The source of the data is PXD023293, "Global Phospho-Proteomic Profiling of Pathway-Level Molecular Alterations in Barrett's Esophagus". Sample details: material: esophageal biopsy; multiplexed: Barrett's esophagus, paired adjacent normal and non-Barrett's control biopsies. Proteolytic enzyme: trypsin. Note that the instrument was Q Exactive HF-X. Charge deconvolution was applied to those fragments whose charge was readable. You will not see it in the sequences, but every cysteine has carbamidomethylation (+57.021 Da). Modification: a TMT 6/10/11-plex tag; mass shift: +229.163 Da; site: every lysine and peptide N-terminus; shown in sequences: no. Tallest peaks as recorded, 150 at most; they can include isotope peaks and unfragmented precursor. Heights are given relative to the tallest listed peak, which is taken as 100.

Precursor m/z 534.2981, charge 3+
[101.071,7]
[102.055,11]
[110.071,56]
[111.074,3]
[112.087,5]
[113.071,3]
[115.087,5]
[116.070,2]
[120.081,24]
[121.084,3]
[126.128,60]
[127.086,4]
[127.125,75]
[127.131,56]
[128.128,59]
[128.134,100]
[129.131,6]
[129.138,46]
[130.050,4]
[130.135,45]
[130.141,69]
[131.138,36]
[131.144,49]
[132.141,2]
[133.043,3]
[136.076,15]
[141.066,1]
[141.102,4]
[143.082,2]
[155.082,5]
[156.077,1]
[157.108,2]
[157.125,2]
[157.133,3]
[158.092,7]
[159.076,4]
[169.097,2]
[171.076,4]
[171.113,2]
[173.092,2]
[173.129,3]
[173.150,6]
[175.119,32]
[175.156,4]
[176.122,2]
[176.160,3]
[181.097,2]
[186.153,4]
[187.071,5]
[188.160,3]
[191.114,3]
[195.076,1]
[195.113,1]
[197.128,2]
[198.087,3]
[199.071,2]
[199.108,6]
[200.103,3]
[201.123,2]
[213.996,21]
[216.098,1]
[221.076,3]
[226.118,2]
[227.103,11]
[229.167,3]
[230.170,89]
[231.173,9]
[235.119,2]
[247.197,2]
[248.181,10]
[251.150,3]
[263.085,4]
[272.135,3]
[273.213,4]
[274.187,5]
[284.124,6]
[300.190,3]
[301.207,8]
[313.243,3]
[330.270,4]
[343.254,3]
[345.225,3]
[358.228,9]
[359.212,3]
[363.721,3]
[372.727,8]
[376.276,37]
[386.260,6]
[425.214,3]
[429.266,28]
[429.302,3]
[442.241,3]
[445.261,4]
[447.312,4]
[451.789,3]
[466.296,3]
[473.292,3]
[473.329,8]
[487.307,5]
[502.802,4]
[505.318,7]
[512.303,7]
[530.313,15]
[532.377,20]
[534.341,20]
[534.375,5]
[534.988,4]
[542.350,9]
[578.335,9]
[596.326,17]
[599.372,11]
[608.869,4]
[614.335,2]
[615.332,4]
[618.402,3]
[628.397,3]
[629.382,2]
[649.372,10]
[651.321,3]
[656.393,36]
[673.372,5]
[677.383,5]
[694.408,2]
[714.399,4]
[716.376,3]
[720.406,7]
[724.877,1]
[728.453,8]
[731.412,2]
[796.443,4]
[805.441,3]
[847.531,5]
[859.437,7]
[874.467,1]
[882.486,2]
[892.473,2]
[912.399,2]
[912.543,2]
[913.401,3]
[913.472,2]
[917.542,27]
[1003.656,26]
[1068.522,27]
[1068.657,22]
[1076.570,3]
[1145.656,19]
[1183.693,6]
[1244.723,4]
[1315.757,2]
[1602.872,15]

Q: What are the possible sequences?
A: QATFQSLHNGLR 99%

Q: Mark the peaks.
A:
| m/z | ion |
|---|---|
| 175.119 | y1 |
| 345.225 | y3 |
| 596.326 | y5 |
| 796.443 | y7 |
| 358.228 | b1 |
| 429.266 | b2 |
| 530.313 | b3 |
| 677.383 | b4 |
| 805.441 | b5 |
| 892.473 | b6 |
| 157.108 | y1-H2O |
| 158.092 | y1-NH3 |
| 442.241 | y4-NH3 |
| 512.303 | b3-H2O |
| 874.467 | b6-H2O |
| 101.071 | Imm-Q |
| 110.071 | Imm-H |
| 112.087 | Imm-R-NH3 |
| 120.081 | Imm-F |
| 230.170 | whole tag |
| 126.128 | tag reporter |
| 127.125 | tag reporter |
| 127.131 | tag reporter |
| 128.128 | tag reporter |
| 128.134 | tag reporter |
| 129.131 | tag reporter |
| 129.138 | tag reporter |
| 130.135 | tag reporter |
| 130.141 | tag reporter |
| 131.138 | tag reporter |
| 131.144 | tag reporter |
| 111.074 | Imm-H isotope |
| 121.084 | Imm-F isotope |
| 132.141 | tag reporter isotope |
| 176.122 | y1 isotope |
| 231.173 | whole tag isotope |